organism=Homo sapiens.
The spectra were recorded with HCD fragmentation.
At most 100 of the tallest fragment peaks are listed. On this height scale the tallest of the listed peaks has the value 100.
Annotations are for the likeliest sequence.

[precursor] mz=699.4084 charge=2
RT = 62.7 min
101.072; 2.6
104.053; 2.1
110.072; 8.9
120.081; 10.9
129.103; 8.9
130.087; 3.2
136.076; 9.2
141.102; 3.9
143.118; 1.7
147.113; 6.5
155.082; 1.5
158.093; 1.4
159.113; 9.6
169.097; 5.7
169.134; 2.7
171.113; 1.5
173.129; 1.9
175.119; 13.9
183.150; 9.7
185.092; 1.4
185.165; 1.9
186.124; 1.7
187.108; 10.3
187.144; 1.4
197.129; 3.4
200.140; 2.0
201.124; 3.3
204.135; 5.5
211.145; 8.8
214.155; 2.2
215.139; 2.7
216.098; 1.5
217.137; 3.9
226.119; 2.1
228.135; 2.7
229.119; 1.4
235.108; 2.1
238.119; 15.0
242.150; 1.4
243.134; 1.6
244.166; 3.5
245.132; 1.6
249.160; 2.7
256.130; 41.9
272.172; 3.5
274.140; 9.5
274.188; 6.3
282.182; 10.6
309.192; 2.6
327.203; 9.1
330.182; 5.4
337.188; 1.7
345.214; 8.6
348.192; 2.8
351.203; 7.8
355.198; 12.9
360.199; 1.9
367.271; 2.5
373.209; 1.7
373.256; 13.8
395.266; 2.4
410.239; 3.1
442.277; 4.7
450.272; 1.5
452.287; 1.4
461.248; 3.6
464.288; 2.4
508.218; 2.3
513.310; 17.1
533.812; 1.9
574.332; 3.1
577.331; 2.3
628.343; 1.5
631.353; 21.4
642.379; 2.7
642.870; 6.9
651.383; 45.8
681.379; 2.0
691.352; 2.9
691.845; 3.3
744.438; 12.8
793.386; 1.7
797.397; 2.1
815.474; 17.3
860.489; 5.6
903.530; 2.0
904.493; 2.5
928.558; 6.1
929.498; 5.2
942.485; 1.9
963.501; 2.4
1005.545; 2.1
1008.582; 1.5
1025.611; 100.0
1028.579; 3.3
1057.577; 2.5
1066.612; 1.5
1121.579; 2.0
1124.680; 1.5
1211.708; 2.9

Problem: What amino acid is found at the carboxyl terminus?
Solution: Arginine [R].

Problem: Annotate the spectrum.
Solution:
ion	m/z
y1	175.119
y3	360.199
y4	461.248
y5	574.332
y6	631.353
y7	744.438
y8	815.474
y9	928.558
y10	1025.611
y10(2+)	513.310
y11	1124.680
y12	1211.708
b2	187.108
b3	274.140
b4	373.209
y1-17	158.093
y10-17	1008.582
b2-18	169.097
b3-18	256.130
b4-18	355.198
a2	159.113
a4	345.214
int(IG-28)	143.118
int(VP-28)	169.134
int(IG)	171.113
int(PL-28)	183.150
int(LT-28)	187.144
int(VP)	197.129
int(PL)	211.145
int(LT)	215.139
int(AIG)	242.150
int(PLA)	282.182
int(PLAI)	395.266
int(PLAIG)	452.287
immonium Q	101.072

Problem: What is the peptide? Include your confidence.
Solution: VSSVPLAIGLTGQR
Reliability: confident, 99%

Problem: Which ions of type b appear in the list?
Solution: b2, b3 and b4.

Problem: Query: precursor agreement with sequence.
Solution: The error is -1.1 ppm relative to the theoretical m/z of 699.4092.

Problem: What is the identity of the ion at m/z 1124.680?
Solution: The peak at m/z 1124.680 belongs to y11, i.e. the last 11 residues (VPLAIGLTGQR), charge 1+.

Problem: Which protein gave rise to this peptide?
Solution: RNA-binding protein 39 (RBM39, Q14498), residues 204 to 217.